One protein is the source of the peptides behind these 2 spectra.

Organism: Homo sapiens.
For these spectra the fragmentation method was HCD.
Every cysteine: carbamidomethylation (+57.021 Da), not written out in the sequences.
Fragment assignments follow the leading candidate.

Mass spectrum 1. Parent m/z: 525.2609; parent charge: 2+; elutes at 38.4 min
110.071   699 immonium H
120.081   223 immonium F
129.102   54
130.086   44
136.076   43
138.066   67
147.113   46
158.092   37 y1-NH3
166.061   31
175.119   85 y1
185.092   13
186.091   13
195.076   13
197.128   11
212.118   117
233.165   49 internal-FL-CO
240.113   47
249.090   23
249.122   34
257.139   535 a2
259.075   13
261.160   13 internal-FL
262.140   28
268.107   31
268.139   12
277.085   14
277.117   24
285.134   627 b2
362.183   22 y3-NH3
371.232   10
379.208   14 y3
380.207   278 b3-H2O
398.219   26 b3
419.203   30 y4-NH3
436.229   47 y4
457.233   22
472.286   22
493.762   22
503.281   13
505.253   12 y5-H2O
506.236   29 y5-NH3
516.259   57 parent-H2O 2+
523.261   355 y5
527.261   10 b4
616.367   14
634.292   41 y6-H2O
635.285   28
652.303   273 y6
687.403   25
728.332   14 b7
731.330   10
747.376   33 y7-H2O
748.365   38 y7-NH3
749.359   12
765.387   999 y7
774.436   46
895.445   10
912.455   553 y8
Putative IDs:
- HFLESGGFR (0.99)

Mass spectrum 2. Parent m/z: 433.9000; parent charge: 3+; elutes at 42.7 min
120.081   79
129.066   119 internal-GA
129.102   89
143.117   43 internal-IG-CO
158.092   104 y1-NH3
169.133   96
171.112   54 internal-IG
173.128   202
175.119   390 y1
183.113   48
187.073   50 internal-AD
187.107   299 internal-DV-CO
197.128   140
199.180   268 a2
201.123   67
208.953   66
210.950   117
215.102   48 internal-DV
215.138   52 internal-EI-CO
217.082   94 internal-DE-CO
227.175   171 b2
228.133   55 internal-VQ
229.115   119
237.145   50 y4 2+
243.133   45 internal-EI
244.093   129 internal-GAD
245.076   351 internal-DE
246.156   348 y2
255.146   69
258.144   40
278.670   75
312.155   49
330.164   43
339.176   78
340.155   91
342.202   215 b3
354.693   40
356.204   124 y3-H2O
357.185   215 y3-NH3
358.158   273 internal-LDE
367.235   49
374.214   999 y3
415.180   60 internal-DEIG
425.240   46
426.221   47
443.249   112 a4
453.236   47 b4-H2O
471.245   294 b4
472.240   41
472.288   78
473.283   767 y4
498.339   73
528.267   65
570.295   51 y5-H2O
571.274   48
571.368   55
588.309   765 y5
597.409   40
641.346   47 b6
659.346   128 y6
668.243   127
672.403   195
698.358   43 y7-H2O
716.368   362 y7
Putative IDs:
- ILDEIGADVQAR (0.99)

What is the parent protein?
Pyrroline-5-carboxylate reductase 2 (PYCR2, Q96C36).

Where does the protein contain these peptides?
ILDEIGADVQAR (78-89), HFLESGGFR (243-251).

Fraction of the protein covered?
They account for 21 of the protein's 320 residues (7%).